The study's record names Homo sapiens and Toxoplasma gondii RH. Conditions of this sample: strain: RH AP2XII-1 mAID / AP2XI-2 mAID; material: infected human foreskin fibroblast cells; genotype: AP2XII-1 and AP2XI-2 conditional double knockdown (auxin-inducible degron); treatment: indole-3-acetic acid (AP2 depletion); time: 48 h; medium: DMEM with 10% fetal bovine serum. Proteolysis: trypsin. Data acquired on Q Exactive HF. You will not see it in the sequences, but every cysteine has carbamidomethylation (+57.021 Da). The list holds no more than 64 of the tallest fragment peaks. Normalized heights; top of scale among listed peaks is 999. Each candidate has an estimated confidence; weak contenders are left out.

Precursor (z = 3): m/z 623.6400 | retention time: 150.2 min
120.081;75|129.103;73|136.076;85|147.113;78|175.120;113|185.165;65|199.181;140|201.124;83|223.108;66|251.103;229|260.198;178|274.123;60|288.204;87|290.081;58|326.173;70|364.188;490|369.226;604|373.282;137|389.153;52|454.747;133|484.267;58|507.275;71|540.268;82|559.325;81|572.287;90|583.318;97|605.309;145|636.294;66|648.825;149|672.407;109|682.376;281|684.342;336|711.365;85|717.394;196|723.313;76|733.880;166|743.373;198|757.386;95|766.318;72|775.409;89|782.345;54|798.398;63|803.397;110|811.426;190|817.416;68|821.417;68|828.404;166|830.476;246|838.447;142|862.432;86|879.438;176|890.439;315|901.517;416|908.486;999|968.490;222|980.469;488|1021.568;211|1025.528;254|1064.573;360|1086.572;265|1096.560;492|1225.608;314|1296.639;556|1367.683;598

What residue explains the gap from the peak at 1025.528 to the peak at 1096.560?
Taking the difference yields 71.032, in agreement with alanine (A), residue mass 71.037.

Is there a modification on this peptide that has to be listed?
None to report.

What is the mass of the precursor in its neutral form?
1867.898 Da; that is (m/z − 1.00728) times 3.

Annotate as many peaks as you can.
120.081 = immonium F | 129.103 = y1-18 | 136.076 = immonium Y | 147.113 = y1 | 274.123 = b2 | 389.153 = CEV internal | 540.268 = y8-17(2+) | 648.825 = y10(2+) | 684.342 = y11(2+) | 733.880 = y12(2+) | 798.398 = y13(2+) | 1025.528 = y7 | 1096.560 = y8 | 1225.608 = y9 | 1296.639 = y10 | 1367.683 = y11

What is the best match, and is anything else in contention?
LCEVAAEAWRPYFEK - 0.99

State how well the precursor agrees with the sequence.
Against the calculated m/z of 623.6382, the error is +2.9 ppm.

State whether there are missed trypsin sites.
Count: 0.

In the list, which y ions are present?
y1, y7, y8, y9, y10, y11, y12 and y13.